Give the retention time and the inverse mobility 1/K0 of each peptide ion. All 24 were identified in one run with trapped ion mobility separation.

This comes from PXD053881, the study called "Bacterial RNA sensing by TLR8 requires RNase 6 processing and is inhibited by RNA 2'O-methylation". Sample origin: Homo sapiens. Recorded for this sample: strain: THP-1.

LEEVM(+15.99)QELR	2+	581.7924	24.4	0.917
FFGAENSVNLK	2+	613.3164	47.4	0.927
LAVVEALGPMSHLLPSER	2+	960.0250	81.6	1.198
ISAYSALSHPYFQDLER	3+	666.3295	67.9	0.832
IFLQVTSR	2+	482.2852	41.2	0.836
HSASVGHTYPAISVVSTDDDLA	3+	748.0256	57.1	0.906
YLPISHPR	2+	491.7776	13.5	0.853
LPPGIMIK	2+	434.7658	43.8	0.771
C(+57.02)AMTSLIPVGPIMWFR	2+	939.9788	92.9	1.136
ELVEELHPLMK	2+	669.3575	52.3	0.977
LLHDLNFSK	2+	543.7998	34.8	0.882
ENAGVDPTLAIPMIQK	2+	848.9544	73.6	1.070
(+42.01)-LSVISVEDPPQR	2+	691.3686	59.1	0.953
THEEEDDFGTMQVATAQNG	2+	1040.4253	43.9	1.148
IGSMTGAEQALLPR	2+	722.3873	59.1	0.981
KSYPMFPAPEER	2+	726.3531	35.2	0.990
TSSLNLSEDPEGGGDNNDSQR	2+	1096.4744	30.2	1.165
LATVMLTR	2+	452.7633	33.8	0.803
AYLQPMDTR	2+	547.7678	27.5	0.884
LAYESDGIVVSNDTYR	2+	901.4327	51.6	1.082
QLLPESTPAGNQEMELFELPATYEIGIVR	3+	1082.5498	91.6	1.068
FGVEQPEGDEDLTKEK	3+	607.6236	33.6	0.868
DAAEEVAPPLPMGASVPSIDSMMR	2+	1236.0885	86.6	1.278
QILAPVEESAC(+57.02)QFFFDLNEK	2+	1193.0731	90.2	1.281